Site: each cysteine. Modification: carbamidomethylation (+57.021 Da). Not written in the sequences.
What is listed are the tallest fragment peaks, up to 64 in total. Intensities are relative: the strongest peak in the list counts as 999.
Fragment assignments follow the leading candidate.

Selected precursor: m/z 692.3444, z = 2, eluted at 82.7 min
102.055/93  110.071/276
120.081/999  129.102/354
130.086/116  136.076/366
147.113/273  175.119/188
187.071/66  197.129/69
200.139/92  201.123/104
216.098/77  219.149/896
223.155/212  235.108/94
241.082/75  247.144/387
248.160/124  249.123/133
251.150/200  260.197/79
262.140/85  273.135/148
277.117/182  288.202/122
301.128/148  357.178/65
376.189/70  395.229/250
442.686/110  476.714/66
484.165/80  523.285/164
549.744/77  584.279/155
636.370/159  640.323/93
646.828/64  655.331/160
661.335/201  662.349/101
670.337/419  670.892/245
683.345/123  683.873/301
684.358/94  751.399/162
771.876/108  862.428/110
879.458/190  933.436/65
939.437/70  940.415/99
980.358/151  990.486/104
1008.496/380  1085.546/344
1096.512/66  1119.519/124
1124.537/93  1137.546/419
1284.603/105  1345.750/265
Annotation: 147.113: y1+, 248.160: y2+, 395.229: y3+, 523.285: y4+, 636.370: y5+, 751.399: y6+, 879.458: y7+, 1008.496: y8+, 1137.546: y9+, 1284.603: y10+, 247.144: b2+, 376.189: b3+, 129.102: y1-H2O+, 130.086: y1-NH3+, 862.428: y7-NH3+, 990.486: y8-H2O+, 219.149: a2+, 683.345: p-H2O++, 249.123: internal FT, 277.117: internal FE, 357.178: internal QDL, 102.055: Imm-E, 120.081: Imm-F
Matches:
1. VFEEQDLQFTK	99%
Elemental formula: C63H94N14O21 | Theoretical neutral mass: 1382.6718 Da | Error: +1.8 ppm | Intensity explained: 50% | Bonds covered: 10 of 10 | Precursor neutral mass: 1382.674 Da

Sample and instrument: The digesting enzyme was trypsin. Fragmentation type: HCD.